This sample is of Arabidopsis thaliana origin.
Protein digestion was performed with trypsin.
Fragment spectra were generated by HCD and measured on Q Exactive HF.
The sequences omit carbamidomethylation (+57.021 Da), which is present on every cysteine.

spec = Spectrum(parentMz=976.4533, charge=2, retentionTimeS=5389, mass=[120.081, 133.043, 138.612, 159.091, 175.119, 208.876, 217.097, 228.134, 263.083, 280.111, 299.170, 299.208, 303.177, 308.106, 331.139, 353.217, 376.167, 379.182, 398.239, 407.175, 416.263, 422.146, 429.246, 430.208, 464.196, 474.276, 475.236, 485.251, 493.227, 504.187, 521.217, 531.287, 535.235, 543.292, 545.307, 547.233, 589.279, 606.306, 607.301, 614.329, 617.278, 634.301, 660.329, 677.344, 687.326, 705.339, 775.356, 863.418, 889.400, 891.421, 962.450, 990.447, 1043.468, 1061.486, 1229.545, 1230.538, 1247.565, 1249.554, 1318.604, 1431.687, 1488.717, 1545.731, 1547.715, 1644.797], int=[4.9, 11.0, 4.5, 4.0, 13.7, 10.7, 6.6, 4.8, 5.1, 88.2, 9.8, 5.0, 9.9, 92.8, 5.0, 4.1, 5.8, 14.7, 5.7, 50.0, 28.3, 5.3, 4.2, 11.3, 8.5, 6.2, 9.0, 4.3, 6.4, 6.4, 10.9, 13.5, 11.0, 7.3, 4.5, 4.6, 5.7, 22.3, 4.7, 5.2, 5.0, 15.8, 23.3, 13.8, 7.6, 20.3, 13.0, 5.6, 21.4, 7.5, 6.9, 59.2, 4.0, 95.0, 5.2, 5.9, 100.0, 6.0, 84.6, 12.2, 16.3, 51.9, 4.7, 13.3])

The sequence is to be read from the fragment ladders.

The precursor at m/z 976.4533, charge 2+, has a neutral mass of 1950.892 Da.

y ions, from the C-terminus, starting at water plus a proton (19.018):
y1 175.119: +156.101 = R
y2 303.177: +128.058 = Q
y3 416.263: +113.086 = L/I
y4 531.287: +115.024 = D
y5 660.329: +129.042 = E
y6 775.356: +115.027 = D
y7 889.400: +114.044 = N
y8 990.447: +101.047 = T
y9 1061.486: +71.039 = A
y10 1247.565: +186.079 = W
y11 1318.604: +71.039 = A
y12 1431.687: +113.083 = L/I
y13 1488.717: +57.030 = G
y14 1545.731: +57.014 = G
y15 1644.797: +99.066 = V
Step from the last y ion to MH+: 307.10 = a gap, perhaps C(+57.02) + F

b series | from N-terminus | start H+ (1.007):
b2 308.106: +307.099 = a gap, perhaps C(+57.02) + F
b3 407.175: +99.069 = V
b4 464.196: +57.021 = G
b5 521.217: +57.021 = G
b6 634.301: +113.084 = L/I
b7 705.339: +71.038 = A
b8 891.421: +186.082 = W
b9 962.450: +71.029 = A

So far the sequence reads [gap 307.099]VGGLAWATNDEDLQR, with masses in place of the unread parts. Leu and Ile weigh the same, so both are written L.

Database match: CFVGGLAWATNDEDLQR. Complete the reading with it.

The gap of 307.099 is C[Carbamidomethyl]F, calculated 307.099.
Calculated mass 1950.889 Da; observed 1950.892 Da.

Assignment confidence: 0.99
Fragment annotation:
1247.565: y10+
1061.486: y9+
308.106: b2+
280.111: a2+
1318.604: y11+
990.447: y8+
1545.731: y14+
407.175: b3+
416.263: y3+
660.329: y5+
606.306: a6+
889.400: y7+
705.339: b7+
1488.717: y13+
634.301: b6+
379.182: a3+
677.344: a7+
175.119: y1+
531.287: y4+
1644.797: y15+
775.356: y6+
1431.687: y12+
430.208: internal AWAT
133.043: a1+
521.217: b5+
303.177: y2+
299.170: internal GGLA
464.196: b4+
687.326: b7-H2O+
891.421: b8+
962.450: b9+
1230.538: y10-NH3+
863.418: a8+
1229.545: y10-H2O+
120.081: immonium F
228.134: internal GGL
159.091: immonium W
1043.468: y9-H2O+